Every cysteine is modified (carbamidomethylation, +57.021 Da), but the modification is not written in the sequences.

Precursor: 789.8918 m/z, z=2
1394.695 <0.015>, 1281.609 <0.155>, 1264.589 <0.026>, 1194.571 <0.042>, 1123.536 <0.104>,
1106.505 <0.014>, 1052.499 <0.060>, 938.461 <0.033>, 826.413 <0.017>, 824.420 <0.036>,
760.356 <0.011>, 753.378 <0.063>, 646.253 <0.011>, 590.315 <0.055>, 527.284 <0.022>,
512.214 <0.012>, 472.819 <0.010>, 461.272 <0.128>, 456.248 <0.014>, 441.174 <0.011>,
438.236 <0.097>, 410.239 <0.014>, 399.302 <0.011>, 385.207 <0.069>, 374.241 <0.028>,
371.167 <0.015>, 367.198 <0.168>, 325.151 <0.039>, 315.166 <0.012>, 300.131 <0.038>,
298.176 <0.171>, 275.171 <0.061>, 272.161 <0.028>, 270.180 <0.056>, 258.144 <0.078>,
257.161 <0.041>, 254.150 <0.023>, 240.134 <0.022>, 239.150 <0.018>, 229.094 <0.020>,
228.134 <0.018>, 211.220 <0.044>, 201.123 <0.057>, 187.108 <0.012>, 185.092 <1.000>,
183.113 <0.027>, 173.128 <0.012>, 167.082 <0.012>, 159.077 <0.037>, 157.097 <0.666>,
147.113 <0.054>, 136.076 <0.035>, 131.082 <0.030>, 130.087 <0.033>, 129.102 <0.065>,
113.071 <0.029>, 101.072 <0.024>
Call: [Delta:H(2)C(2)]-SAISAANNAYESVQK
Conf.: 0.85
Mods: an acetaldehyde adduct on the N-terminus; Monoisotopic mass: 1577.7685 Da; Mass error: +0.3 ppm; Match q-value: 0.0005; Source protein: Phasin (phaP1, Q0KBV4); Taxon: Cupriavidus necator; Measured neutral mass: 1577.769 Da; Residues the ladder does not order: S1-A2
Fragment assignments: 101.072 (imm(Q)), 129.102 (y1-H2O), 130.087 (y1-NH3), 131.082 (internal SA-CO), 136.076 (imm(Y)), 147.113 (y1), 157.097 (a2), 159.077 (internal SA), 167.082 (b2-H2O), 173.128 (internal IS-CO), 183.113 (internal IS-H2O), 185.092 (b2), 187.108 (internal SV), 201.123 (internal IS), 228.134 (internal VQ), 229.094 (internal NN), 254.150 (internal AIS-H2O), 257.161 (y2-H2O), 258.144 (y2-NH3), 270.180 (a3), 272.161 (internal AIS), 275.171 (y2), 298.176 (b3), 300.131 (internal ANN), 315.166 (internal SVQ), 367.198 (b4-H2O), 371.167 (internal AANN), 374.241 (y3), 385.207 (b4), 438.236 (b5-H2O), 456.248 (b5), 461.272 (y4), 527.284 (b6), 590.315 (y5), 753.378 (y6), 824.420 (y7), 826.413 (b9), 938.461 (y8), 1052.499 (y9), 1106.505 (y10-NH3), 1123.536 (y10), 1194.571 (y11), 1264.589 (y12-NH3), 1281.609 (y12), 1394.695 (y13)

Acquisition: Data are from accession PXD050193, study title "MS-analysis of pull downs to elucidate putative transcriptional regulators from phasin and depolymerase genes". Species of origin: Cupriavidus necator H16. Sample conditions: strain: Re2058/pCB113 (derived from H16); material: promoter pull-down eluate from crude protein extract; medium: mineral salts medium with canola oil and urea; treatment: promoter DNA pull-down. Protease: trypsin. The mass spectrometer was Q Exactive HF. Multiply charged fragments may be listed at their singly charged m/z, since the data were charge-deconvoluted.